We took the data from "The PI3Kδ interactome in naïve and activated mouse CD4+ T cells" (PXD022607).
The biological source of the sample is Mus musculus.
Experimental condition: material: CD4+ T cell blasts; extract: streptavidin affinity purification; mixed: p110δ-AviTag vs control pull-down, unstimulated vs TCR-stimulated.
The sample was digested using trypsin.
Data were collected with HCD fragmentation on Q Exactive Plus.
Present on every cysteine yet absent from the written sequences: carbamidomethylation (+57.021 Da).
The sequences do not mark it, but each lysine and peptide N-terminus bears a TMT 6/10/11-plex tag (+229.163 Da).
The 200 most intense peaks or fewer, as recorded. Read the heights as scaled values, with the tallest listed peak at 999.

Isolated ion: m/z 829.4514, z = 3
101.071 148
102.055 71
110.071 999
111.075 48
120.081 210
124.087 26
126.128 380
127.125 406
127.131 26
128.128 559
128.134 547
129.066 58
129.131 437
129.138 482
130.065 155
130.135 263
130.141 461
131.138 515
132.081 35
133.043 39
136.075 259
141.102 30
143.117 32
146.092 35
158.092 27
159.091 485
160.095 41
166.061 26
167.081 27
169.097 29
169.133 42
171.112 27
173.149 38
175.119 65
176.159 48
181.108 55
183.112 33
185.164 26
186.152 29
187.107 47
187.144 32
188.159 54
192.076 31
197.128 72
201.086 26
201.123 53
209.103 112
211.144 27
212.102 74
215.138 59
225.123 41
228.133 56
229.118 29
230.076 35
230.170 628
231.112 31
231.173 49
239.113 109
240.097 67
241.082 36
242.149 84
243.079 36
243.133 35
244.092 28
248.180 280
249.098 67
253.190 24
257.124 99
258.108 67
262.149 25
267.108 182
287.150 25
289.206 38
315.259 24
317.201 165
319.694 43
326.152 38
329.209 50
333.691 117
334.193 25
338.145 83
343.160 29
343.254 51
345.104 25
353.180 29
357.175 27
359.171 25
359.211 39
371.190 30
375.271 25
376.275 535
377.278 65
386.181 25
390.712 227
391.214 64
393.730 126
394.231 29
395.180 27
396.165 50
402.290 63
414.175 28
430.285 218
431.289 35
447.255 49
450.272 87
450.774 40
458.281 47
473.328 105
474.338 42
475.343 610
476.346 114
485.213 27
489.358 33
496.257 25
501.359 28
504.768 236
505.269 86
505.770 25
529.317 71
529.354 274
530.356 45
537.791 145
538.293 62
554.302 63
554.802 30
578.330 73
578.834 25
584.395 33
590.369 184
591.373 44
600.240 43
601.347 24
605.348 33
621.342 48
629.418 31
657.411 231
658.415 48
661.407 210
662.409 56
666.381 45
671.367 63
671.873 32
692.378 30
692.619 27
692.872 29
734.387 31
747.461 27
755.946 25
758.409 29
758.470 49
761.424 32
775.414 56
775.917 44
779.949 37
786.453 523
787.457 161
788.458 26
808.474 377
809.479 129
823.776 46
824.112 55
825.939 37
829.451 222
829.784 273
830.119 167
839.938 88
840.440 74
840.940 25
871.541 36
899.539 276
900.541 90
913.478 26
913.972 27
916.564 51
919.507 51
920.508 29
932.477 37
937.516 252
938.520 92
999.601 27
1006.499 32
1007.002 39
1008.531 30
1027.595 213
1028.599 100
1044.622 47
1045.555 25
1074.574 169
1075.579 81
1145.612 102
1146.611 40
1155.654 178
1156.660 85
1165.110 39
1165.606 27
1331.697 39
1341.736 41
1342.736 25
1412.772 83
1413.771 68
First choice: SIVQELQQWAHEFADVK
Reliability: confident
Modifications: only the fixed ones | Mass error: -1.9 ppm | Cleavages seen: 16 of 16 | From protein: E3 ubiquitin-protein ligase RNF213 (Rnf213, E9Q555) | Protein positions: 3145-3161 | Order not shown by the fragments: none
Ion assignments: 110.071 Imm-H, 230.170 whole tag, 475.343 y2, 128.128 tag reporter, 128.134 tag reporter, 376.275 y1, 786.453 b5, 131.138 tag reporter, 159.091 Imm-W, 129.138 tag reporter, 130.141 tag reporter, 129.131 tag reporter, 127.125 tag reporter, 126.128 tag reporter, 808.474 y5, 899.539 b6, 529.354 b3, 829.784 precursor^3+ M+1, 130.135 tag reporter, 937.516 y6, 657.411 b4, 829.451 precursor^3+, 430.285 b2, 1027.595 b7, 120.081 Imm-F, 661.407 y4, 590.369 y3, 267.108 internal HE, 1155.654 b8, 1074.574 y7, 830.119 precursor^3+ M+2, 317.201 b1, 787.457 b5 M+1, 101.071 Imm-Q, 537.791 y7^2+, 809.479 y5 M+1, 476.346 y2 M+1, 209.103 internal AH, 239.113 internal HE-CO, 1145.612 y8, 1028.599 b7 M+1, 257.124 internal QQ, 938.520 y6 M+1, 900.541 b6 M+1, 839.938 b12^2+, 1156.660 b8 M+1, 242.149 internal LQ, 338.145 internal AHE, 1412.772 b10, 1075.579 y7 M+1, 840.440 b12^2+ M+1, 102.055 Imm-E, 1413.771 b10 M+1, 258.108 internal QE, 249.098 internal HE-H2O, 240.097 internal QE-H2O, 377.278 y1 M+1, 402.290 a2, 538.293 y7^2+ M+1, 215.138 internal EL-CO, 775.414 b11^2+, 228.133 internal VQ, 662.409 y4 M+1, 824.112 precursor-NH3^3+ M+1, 181.108 internal AH-CO, 919.507 y6-H2O, 396.165 internal HEF-H2O, 231.173 whole tag M+1, 111.075 Imm-H M+1, 658.415 b4 M+1, 823.776 precursor-NH3^3+, 530.356 b3 M+1, 591.373 y3 M+1, 775.917 b11^2+ M+1, 160.095 Imm-W M+1, 225.123 internal EL-H2O, 1341.736 b9, 1146.611 y8 M+1, 1331.697 y9, 1007.002 b15^2+ M+1, 289.206 a1, 871.541 a6, 431.289 b2 M+1, 243.133 internal EL, 1006.499 b15^2+, 629.418 a4, 371.190 internal QEL, 353.180 internal QEL-H2O, 920.508 y6-H2O M+1, 501.359 a3, 414.175 internal HEF, 999.601 a7, 357.175 internal VQE, 913.972 b13^2+ M+1, 485.213 internal AHEF, 395.180 internal WAH, 788.458 b5 M+2, 127.131 tag reporter, 913.478 b13^2+, 840.940 b12^2+ M+2, 1342.736 b9 M+1, 386.181 internal QWA